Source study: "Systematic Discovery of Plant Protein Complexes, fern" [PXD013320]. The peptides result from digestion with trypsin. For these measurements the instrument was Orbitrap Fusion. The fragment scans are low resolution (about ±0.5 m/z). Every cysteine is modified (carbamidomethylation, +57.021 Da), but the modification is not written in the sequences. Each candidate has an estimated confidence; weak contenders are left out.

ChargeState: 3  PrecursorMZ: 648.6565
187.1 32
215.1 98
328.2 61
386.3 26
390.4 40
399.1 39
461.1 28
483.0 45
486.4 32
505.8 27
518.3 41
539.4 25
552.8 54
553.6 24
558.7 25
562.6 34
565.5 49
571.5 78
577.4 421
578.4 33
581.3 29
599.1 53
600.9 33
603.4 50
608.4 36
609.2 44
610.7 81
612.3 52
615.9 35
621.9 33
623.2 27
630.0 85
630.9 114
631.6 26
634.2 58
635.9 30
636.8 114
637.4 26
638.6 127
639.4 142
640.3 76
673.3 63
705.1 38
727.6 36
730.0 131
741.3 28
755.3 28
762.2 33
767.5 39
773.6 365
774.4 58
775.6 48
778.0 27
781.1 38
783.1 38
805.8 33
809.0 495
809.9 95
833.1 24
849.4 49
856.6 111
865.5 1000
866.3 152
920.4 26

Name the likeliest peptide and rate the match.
{"DVLASLQSENEQKPEEK": "99%"}

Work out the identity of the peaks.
{"215.1": "b2", "328.2": "b3", "399.1": "b4", "577.4": "y15^3", "599.1": "b6", "609.2": "y10^2", "612.3": "y5-H2O", "630.0": "y5", "673.3": "y11^2", "730.0": "y12^2", "773.6": "y13^2", "809.0": "y14^2", "856.6": "y15-H2O^2", "865.5": "y15^2"}

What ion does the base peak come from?
The ion y15^2 accounts for m/z 865.5: the last 15 residues (LASLQSENEQKPEEK), charge 2+.